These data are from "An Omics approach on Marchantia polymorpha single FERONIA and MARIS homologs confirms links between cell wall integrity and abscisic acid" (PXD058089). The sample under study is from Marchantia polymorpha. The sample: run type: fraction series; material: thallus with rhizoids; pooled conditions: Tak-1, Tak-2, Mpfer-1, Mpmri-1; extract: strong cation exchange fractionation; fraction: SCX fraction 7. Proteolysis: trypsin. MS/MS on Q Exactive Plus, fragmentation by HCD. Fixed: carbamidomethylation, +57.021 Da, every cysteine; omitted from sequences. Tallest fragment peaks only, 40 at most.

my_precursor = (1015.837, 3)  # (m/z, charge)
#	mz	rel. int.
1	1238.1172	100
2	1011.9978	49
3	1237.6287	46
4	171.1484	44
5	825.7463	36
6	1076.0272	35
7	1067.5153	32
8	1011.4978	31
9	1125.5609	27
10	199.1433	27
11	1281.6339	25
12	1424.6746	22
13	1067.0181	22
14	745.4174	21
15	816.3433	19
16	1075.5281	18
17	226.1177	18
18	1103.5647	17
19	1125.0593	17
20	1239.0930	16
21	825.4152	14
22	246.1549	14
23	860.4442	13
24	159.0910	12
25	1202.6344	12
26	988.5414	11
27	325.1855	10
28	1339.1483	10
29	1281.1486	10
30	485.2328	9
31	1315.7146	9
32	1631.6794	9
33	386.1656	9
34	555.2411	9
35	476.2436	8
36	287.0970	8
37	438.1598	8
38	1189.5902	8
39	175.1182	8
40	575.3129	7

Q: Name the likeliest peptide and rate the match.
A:
1. VVGNDSPQVQGSDNFWLVDKDGLVTEAR (99%)

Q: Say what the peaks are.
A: 159.0910 imm. W | 171.1484 a2 | 175.1182 y1 | 199.1433 b2 | 226.1177 internal PQ | 246.1549 y2 | 287.0970 internal GND | 325.1855 internal PQV | 386.1656 internal VGND | 476.2436 y4 | 485.2328 b5 | 555.2411 b6-17 | 575.3129 y5 | 745.4174 y7 | 860.4442 y8 | 988.5414 y9 | 1011.4978 y18(2+) | 1011.9978 y18(2+) isotope | 1067.0181 y19-17(2+) | 1067.5153 y19-17(2+) isotope | 1075.5281 y19(2+) | 1076.0272 y19(2+) isotope | 1103.5647 y10 | 1125.0593 y20(2+) | 1125.5609 y20(2+) isotope | 1202.6344 y11 | 1315.7146 y12